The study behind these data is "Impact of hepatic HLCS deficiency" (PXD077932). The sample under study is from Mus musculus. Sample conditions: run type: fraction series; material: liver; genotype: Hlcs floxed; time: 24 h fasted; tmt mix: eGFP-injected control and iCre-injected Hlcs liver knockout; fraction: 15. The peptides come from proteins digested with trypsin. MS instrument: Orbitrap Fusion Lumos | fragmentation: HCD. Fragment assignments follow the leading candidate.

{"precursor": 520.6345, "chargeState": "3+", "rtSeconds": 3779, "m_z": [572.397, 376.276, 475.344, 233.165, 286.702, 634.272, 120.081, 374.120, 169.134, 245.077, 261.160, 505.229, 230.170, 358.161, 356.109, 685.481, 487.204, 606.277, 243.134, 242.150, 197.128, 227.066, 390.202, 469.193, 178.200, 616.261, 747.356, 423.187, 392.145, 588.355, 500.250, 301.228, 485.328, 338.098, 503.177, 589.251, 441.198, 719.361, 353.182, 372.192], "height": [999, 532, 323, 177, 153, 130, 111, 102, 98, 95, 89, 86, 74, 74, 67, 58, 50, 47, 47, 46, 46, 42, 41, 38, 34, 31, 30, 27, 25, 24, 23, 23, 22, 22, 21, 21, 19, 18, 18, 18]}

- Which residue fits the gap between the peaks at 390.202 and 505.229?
  Gap: 115.027 | Match: aspartate (D) | Residue mass: 115.027

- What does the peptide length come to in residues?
  11 residues in total.

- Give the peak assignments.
  376.276 is y1 +K[+229.1629], 475.344 is y2 +V, 572.397 is y3 +P, 286.702 is y3 2+, 685.481 is y4 +I, 261.160 is b2 +FI, 390.202 is b3 +E, 505.229 is b4 +D, 634.272 is b5 +E, 747.356 is b6 +L, 372.192 is b3-H2O, 616.261 is b5-H2O, 233.165 is a2, 606.277 is a5, 719.361 is a6, 169.134 is internal-PV-CO, 197.128 is internal-PV, 227.066 is internal-ED-H2O, 242.150 is internal-LQ, 243.134 is internal-IE, 245.077 is internal-ED, 356.109 is internal-EDE-H2O, 358.161 is internal-IED, 374.120 is internal-EDE, 487.204 is internal-IEDE, 120.081 is imm. F, 230.170 is whole tag

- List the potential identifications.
  FIEDELQIPVK[+229.1629]
Confidence: 99%
Alternatives: none in contention

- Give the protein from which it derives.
  Adenylosuccinate synthetase isozyme 2 (Adss2, P46664), residues 431 to 441.